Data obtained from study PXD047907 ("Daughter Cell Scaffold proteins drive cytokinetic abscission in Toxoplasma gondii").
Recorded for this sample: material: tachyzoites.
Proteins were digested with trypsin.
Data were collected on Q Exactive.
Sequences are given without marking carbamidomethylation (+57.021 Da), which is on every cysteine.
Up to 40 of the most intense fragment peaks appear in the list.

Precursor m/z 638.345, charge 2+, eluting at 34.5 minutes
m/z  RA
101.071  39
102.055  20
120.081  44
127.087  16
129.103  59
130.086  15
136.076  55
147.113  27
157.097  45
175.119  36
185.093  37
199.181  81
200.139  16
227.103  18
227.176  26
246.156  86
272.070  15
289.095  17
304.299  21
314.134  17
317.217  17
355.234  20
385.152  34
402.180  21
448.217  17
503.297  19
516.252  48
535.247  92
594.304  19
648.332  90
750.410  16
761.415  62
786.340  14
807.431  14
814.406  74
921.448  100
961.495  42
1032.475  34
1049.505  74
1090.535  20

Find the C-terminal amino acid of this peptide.
Arginine, symbol R.

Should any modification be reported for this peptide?
Negative.

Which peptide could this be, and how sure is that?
{"LIQCLLSSDAR": "99%"}

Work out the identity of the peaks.
immonium Q 101.071, y1 175.119, a2 199.181, b2 227.176, y2 246.156, internal QC 289.095, b3 355.234, internal IQC 402.180, y4 448.217, y9-H2O 2+ 516.252, y5 535.247, y6 648.332, y7 761.415, y8 921.448, y9-NH3 1032.475, y9 1049.505

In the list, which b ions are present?
b2 and b3.

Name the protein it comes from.
HEAT repeat-containing protein (TGGT1_229180, S7V226), residues 1050 to 1060.

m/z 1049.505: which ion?
m/z 1049.505 is due to y9, that is, the last 9 residues (QCLLSSDAR), charge 1+.